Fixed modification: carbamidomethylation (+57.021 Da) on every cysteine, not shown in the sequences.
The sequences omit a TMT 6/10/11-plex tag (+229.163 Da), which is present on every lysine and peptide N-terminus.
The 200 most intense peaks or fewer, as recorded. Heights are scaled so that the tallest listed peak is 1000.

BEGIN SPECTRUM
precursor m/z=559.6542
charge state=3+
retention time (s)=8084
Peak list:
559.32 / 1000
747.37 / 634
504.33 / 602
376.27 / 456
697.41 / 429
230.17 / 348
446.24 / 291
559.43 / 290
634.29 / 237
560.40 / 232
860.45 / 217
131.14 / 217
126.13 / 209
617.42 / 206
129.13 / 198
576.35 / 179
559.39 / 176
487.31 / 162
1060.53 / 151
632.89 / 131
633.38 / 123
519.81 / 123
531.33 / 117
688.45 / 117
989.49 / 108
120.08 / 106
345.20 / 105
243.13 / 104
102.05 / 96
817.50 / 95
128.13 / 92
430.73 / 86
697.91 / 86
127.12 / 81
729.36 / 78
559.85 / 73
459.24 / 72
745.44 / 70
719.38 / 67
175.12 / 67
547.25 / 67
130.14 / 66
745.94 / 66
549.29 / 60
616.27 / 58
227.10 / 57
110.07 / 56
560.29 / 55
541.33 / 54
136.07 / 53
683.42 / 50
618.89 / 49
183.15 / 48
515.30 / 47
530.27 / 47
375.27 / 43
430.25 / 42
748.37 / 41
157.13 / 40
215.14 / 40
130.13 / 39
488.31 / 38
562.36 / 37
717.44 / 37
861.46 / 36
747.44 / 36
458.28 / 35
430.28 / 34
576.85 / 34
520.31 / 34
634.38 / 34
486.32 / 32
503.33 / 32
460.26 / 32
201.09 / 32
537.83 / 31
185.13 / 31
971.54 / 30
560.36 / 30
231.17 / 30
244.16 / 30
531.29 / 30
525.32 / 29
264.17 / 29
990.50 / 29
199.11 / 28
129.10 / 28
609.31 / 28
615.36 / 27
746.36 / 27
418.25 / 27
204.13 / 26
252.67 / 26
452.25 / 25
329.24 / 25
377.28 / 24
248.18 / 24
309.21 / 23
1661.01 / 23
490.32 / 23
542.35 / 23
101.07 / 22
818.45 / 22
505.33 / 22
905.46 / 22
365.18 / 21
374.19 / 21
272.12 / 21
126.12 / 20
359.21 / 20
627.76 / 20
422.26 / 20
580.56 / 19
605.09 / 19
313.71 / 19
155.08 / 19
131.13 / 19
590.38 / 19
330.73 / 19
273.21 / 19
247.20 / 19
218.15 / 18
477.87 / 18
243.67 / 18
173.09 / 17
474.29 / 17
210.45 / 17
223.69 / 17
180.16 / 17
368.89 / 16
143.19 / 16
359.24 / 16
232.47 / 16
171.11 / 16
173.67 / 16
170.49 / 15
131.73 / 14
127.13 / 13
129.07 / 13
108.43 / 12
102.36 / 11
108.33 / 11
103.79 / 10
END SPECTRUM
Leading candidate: N[+0.9840]SDSILEAIQK (prob. 99%)
Mods: deamidation on N1
Chemical formula: C67[13C]8H127N15[15N]2O25
Calculated mass: 1675.9398 Da
Bonds covered: 9 of 10
Species: Felis catus
Neutral mass: 1675.941 Da
Interpreted peaks:
101.07,immonium Q
102.05,immonium E
126.12,tag reporter
126.13,tag reporter
127.12,tag reporter
127.13,tag reporter
128.13,tag reporter
129.13,tag reporter
130.13,tag reporter
130.14,tag reporter
131.13,tag reporter
131.14,tag reporter
157.13,AI-CO internal
173.09,EA-CO internal
185.13,AI internal
201.09,EA internal
215.14,LE-CO internal
230.17,intact tag
231.17,intact tag 13C
243.13,LE internal
244.16,y2-NH3(2+)
252.67,y2(2+)
309.21,y3(2+)
345.20,b1
376.27,y1
377.28,y1 13C
486.32,y2-H2O
487.31,y2-NH3
488.31,y2-NH3 13C
504.33,y2
547.25,b3
616.27,b4-H2O
617.42,y3
634.29,b4
688.45,y4
719.38,a5
729.36,b5-H2O
747.37,b5
748.37,b5 13C
817.50,y5
860.45,b6
861.46,b6 13C
989.49,b7
990.50,b7 13C
1060.53,b8

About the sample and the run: Species: Felis catus. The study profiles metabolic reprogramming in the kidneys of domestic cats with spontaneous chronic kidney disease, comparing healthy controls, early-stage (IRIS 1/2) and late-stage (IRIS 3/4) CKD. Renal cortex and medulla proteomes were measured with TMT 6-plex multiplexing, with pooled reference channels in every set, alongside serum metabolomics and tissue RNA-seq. Conditions of this sample: material: kidney cortex. Digestion: trypsin. The mass spectrometer used for acquisition was Orbitrap Fusion Lumos.